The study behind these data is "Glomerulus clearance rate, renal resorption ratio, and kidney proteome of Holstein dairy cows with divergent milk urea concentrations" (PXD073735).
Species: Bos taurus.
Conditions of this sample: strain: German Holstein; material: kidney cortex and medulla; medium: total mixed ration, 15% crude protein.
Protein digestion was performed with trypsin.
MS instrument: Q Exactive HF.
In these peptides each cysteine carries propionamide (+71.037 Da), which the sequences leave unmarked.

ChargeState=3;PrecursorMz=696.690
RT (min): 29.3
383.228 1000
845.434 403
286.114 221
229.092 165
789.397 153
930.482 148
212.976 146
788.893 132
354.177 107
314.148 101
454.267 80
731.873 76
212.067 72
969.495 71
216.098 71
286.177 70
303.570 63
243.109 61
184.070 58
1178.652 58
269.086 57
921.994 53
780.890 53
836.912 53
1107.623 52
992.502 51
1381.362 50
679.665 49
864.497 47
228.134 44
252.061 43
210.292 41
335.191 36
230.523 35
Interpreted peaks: 335.191 = y3, 969.495 = y8, 731.873 = y12²⁺, 788.893 = y13²⁺, 845.434 = y14²⁺, 930.482 = y16²⁺, 229.092 = b2, 286.114 = b3, 836.912 = y14-NH3²⁺, 212.067 = b2-NH3, 269.086 = b3-NH3, 789.397 = y13²⁺ iso1
Possible identities:
* NNGILNLENHHQIQQTSK (probable, 90%)
Mods: none
Calculated mass: 2087.0508 Da
Observed mass: 2087.048 Da
Residues the ladder does not order: L7-H10, H11-Q15, T16-K18